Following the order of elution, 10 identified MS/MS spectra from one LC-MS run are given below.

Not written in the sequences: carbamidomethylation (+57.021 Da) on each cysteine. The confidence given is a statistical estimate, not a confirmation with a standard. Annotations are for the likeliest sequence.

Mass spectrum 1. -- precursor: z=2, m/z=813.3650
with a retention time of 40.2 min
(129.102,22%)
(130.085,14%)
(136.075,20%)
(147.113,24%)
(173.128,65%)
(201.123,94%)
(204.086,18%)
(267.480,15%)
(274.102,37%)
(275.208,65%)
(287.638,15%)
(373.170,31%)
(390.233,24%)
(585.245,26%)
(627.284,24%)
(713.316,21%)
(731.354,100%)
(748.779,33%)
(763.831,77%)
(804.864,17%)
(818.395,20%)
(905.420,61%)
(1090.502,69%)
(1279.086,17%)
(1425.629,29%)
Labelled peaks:
147.113  y1
275.208  y2
390.233  y3
731.354  y6
818.395  y7
905.420  y8
1090.502  y10
627.284  y11++
1425.629  y13
713.316  y13++
763.831  y14++
201.123  b2
373.170  b4
129.102  y1-H2O
130.085  y1-NH3
173.128  a2
804.864  p-NH3++
274.102  internal TGD
136.075  imm Y
Matches:
  VTGDYGQSSPEDDKK (confidence 0.99)
Monoisotopic mass: 1624.7217 Da; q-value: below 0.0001

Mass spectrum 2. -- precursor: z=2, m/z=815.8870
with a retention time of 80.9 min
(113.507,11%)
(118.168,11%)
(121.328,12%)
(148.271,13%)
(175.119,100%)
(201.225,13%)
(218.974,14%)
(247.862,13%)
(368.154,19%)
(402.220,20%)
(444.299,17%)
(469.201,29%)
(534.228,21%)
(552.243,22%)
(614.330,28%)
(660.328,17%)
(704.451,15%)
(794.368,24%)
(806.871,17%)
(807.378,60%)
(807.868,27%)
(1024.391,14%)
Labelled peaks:
175.119  y1
444.299  y3
402.220  y6++
368.154  b3
469.201  b4
552.243  b5-H2O
806.871  p-H2O++
807.378  p-NH3++
Matches:
  [-17.0265]-QQQTTEETEEIRR (confidence 0.90)
Monoisotopic mass: 1629.7594 Da; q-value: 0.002

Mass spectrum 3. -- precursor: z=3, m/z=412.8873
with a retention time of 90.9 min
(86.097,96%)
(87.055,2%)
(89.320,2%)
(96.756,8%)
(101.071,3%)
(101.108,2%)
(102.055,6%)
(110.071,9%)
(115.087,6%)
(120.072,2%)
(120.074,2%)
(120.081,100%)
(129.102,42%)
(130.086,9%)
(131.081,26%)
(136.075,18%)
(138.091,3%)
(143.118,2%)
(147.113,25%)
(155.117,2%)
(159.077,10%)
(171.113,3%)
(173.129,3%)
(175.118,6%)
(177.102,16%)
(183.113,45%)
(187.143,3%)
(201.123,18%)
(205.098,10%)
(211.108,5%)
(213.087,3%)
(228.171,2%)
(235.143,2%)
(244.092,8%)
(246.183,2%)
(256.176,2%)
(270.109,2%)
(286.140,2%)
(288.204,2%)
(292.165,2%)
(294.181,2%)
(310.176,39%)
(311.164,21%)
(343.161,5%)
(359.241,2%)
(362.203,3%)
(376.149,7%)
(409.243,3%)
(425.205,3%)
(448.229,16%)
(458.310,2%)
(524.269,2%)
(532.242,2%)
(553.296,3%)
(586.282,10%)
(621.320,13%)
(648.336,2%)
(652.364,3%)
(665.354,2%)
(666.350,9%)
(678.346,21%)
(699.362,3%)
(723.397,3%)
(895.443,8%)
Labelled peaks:
147.113  y1
310.176  y2
425.205  y3
553.296  y4
652.364  y5
723.397  y6
362.203  y6++
895.443  y8
448.229  y8++
129.102  y1-H2O
130.086  y1-NH3
292.165  y2-H2O
211.108  b2-H2O
666.350  b7-H2O
102.055  a1
201.123  a2
244.092  internal GDA
286.140  internal IGD
343.161  internal GDAV
86.097  imm L/I
101.108  imm K
136.075  imm Y
Matches:
  EVIGDAVKDYK (confidence 0.99)
Monoisotopic mass: 1235.6398 Da; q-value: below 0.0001
Probably mixed in: FGPDYVK, 2+, precursor 413.21. Ions: b2 205.098, y3 409.243, y4 524.269, y5 621.320, y6 678.346

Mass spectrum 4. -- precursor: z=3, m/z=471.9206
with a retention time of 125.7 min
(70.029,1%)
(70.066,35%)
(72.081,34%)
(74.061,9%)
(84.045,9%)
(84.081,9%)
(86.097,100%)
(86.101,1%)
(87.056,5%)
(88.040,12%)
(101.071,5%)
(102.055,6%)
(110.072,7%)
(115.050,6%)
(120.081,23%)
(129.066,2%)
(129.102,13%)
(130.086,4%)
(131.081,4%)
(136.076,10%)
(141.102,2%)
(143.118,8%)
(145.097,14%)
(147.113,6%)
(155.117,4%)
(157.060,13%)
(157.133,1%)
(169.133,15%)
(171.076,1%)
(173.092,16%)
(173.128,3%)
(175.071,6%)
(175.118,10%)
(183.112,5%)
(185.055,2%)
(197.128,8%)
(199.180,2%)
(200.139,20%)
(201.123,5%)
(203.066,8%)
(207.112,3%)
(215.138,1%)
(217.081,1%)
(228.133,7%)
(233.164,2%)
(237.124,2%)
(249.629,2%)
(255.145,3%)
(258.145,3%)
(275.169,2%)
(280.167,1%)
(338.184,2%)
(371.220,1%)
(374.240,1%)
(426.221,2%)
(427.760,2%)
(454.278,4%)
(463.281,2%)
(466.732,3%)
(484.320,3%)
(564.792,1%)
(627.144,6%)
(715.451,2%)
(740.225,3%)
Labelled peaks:
175.118  y1
426.221  y3
466.732  y7++
564.792  y9++
173.092  b2
74.061  a1
145.097  a2
169.133  internal PV-CO
173.128  internal VT-CO
183.112  internal VT-H2O
197.128  internal PV
201.123  internal VT
70.066  imm P
72.081  imm V
84.045  imm E-H2O
86.097  imm L/I
87.056  imm N
102.055  imm E
110.072  imm H
136.076  imm Y
Matches:
  TALPVTYELHNR (confidence 0.90)
Monoisotopic mass: 1412.7412 Da; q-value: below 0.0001

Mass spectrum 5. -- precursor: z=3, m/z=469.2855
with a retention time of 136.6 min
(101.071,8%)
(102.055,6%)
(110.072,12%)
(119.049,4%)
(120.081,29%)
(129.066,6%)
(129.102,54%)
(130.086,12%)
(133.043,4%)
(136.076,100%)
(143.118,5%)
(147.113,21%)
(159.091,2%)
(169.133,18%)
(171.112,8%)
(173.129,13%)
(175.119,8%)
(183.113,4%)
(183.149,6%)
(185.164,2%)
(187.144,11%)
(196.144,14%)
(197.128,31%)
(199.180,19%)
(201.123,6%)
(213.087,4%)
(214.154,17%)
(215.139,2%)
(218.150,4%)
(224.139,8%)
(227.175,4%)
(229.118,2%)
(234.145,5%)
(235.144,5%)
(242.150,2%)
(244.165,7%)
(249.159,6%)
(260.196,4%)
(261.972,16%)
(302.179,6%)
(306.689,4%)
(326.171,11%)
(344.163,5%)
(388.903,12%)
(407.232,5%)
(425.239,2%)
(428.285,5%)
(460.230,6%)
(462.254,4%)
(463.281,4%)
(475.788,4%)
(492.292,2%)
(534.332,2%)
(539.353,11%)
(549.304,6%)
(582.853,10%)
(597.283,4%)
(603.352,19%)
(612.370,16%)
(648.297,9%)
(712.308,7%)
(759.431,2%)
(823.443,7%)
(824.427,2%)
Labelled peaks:
147.113  y1
218.150  y2
428.285  y4
612.370  y6
306.689  y6++
534.332  y10++
582.853  y11++
388.903  y11+++
242.150  b2
129.102  y1-H2O
130.086  y1-NH3
201.123  y2-NH3
249.159  y5-H2O++
475.788  y9-H2O++
224.139  b2-H2O
549.304  b5-H2O
101.071  a1
214.154  a2
463.281  p-H2O+++
326.171  internal PVE
425.239  internal PVEV
102.055  imm E
Matches:
  QLPVEVKPSPLAK (confidence 0.99)
Monoisotopic mass: 1404.8341 Da; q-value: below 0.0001

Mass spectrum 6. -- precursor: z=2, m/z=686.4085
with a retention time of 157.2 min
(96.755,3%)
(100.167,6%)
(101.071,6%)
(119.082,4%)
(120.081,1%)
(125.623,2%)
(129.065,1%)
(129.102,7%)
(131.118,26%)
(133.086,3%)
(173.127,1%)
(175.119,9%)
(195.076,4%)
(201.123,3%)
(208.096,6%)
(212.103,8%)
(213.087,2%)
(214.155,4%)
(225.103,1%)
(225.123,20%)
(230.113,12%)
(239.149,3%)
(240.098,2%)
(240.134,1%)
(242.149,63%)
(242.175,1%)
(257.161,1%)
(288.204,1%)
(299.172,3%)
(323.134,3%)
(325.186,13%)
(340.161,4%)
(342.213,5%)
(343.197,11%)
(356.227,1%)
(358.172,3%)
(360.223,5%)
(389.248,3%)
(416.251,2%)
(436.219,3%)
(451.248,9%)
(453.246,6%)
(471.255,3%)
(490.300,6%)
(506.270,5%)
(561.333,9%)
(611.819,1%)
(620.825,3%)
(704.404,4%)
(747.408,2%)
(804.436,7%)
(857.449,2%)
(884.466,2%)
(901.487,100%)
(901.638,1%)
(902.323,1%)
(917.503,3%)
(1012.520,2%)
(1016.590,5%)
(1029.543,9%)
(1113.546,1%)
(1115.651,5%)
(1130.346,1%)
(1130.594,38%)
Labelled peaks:
175.119  y1
704.404  y6
917.503  y8
1016.590  y9
1115.651  y10
257.161  b2
356.227  b3
239.149  b2-H2O
240.134  b2-NH3
101.071  imm Q
120.081  imm F
Matches:
  KQVVNVPSFVVR (confidence 0.90)
Monoisotopic mass: 1370.8034 Da; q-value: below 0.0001
Probably mixed in: IQTQPGWATTLR, 2+, precursor 686.37. Ions: b2 242.149, y2 288.204, b3 343.197, y3 389.248, b4 471.255, y5 561.333, y6 747.408, y7 804.436, y8 901.487, y9 1029.543, y10 1130.594

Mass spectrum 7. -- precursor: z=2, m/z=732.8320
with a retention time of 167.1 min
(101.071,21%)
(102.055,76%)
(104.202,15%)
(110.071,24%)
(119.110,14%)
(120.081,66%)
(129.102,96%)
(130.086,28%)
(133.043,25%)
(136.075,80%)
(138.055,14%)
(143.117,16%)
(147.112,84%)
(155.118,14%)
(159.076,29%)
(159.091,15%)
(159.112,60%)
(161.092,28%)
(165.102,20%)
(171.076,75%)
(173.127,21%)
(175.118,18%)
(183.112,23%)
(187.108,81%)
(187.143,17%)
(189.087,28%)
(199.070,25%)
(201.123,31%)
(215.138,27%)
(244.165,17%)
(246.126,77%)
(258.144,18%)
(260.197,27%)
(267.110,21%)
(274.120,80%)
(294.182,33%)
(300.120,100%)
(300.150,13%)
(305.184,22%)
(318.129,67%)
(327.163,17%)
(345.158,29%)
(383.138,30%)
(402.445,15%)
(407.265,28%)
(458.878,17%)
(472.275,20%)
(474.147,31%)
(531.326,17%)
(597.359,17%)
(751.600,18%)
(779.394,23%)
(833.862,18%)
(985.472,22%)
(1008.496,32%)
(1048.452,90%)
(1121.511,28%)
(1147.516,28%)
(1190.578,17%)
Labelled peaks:
147.112  y1
294.182  y2
407.265  y3
1048.452  y8
1147.516  y9
189.087  b2
318.129  b3
129.102  y1-H2O
130.086  y1-NH3
171.076  b2-H2O
300.120  b3-H2O
161.092  a2
102.055  imm E
120.081  imm F
136.075  imm Y
Matches:
  TSEVSEM[+15.9949]DYLFK (confidence 0.99)
Monoisotopic mass: 1463.6490 Da; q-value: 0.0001

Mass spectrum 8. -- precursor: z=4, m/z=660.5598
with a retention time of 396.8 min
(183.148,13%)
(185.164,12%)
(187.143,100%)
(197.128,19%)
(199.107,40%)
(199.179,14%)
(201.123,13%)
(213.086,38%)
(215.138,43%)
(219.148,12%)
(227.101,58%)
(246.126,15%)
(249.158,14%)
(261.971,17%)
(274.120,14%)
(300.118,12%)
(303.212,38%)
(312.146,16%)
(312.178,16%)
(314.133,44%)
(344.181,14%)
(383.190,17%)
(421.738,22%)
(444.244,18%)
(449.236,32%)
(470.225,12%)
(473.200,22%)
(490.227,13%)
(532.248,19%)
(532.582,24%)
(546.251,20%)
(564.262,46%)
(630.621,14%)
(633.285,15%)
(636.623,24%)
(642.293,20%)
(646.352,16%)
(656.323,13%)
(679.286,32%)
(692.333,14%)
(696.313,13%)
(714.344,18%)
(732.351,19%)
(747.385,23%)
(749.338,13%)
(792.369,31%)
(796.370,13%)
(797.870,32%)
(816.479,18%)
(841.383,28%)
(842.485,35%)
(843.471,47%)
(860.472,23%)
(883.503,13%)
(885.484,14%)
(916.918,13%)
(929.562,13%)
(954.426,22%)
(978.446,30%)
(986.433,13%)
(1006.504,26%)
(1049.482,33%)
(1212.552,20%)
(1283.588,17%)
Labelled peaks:
312.178  y2
449.236  y3
679.286  y5
227.101  y5+++
792.369  y6
978.446  y7
1049.482  y8
1212.552  y9
1283.588  y10
642.293  y10++
749.338  y12++
797.870  y13++
532.248  y13+++
841.383  y14++
954.426  y16++
636.623  y16+++
215.138  b2
344.181  b3
564.262  b5
732.351  b7
274.120  y4-NH3++
633.285  y10-H2O++
197.128  b2-H2O
546.251  b5-H2O
714.344  b7-H2O
187.143  a2
213.086  internal PD
300.118  internal SPD
314.133  internal PES
383.190  internal PDVA
532.582  y13+++ M+1
Matches:
  TLEYGPAPESPDVAYAWLDDHHR (confidence 0.99)
Monoisotopic mass: 2638.2088 Da; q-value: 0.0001

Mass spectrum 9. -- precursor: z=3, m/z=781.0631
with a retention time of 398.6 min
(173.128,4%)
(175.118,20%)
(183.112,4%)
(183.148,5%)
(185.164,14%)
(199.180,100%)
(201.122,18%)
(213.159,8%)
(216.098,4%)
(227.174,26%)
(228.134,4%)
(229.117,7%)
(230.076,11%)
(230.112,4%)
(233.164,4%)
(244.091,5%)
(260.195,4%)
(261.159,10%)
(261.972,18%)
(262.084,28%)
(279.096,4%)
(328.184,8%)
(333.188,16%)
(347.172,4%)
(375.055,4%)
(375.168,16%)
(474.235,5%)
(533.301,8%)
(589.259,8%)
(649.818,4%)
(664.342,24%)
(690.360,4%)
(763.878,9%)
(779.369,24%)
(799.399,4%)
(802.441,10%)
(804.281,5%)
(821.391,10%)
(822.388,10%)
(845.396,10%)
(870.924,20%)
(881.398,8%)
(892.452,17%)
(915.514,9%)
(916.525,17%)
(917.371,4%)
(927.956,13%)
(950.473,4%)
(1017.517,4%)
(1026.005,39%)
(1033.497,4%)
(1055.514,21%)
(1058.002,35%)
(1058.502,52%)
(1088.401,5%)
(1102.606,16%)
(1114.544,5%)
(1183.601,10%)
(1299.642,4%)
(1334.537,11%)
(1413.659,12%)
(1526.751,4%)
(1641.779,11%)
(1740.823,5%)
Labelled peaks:
175.118  y1
333.188  y3
533.301  y5
664.342  y6
779.369  y7
892.452  y8
1055.514  y9
1183.601  y10
649.818  y11++
1413.659  y12
1526.751  y13
763.878  y13++
1641.779  y14
821.391  y14++
1740.823  y15
870.924  y15++
1058.002  y19++
1114.544  y20++
227.174  b2
1026.005  y19-CH4SO++
199.180  a2
173.128  internal SI-CO
183.112  internal SI-H2O
185.164  internal IV-CO
201.122  internal SI
213.159  internal IV
228.134  internal IGG
229.117  internal DI
262.084  internal GGM[+15.9949]
328.184  internal IVD
375.168  internal IGGM[+15.9949]
1058.502  y19++ M+1
Matches:
  IIGGM[+15.9949]IVDIDDKYIDMSIASR (confidence 0.99)
Monoisotopic mass: 2340.1705 Da; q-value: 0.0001

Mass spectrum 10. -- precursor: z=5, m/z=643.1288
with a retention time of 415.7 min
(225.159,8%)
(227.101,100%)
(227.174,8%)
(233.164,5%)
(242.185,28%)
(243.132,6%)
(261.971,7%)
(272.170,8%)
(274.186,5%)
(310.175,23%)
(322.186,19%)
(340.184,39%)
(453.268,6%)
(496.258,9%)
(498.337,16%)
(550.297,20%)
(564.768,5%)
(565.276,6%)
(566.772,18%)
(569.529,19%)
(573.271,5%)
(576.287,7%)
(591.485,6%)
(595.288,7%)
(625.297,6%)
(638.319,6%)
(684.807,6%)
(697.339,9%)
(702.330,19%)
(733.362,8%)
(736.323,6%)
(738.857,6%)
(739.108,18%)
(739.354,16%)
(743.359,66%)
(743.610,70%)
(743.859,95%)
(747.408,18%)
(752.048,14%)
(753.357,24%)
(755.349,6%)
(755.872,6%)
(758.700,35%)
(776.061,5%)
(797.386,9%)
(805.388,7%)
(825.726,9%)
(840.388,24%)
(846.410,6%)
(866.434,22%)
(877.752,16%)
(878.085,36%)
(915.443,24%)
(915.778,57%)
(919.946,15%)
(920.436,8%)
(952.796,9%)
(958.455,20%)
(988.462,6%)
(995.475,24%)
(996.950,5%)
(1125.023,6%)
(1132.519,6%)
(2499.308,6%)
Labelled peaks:
310.175  y2
496.258  y3
625.297  y4
753.357  y5
866.434  y6
995.475  y7
566.772  y8++
755.349  y11++
758.700  y17+++
877.752  y20+++
915.443  y21+++
958.455  y22+++
242.185  b2
736.323  y5-NH3
225.159  b2-NH3
340.184  internal PEI
453.268  internal PEIL
697.339  internal PEILED
878.085  y20+++ M+1
915.778  y21+++ M+1
Matches:
  LKPEILEDLRQHTEFTEHELQEWYK (confidence 0.99)
Monoisotopic mass: 3210.5986 Da; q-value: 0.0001

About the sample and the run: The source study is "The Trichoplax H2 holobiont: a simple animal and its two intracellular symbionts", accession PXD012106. The analysed material came from Trichoplax sp. H2. Metaproteomics of whole Trichoplax H2 animals hosting two intracellular bacterial symbionts. Pooled samples of 10 or 30 individuals were analysed to characterise symbiont physiology. No experimental contrast between conditions is designed. Sample details: material: whole animals. Proteins were cut into peptides with trypsin. Tandem mass spectra were obtained on Q Exactive by means of HCD fragmentation.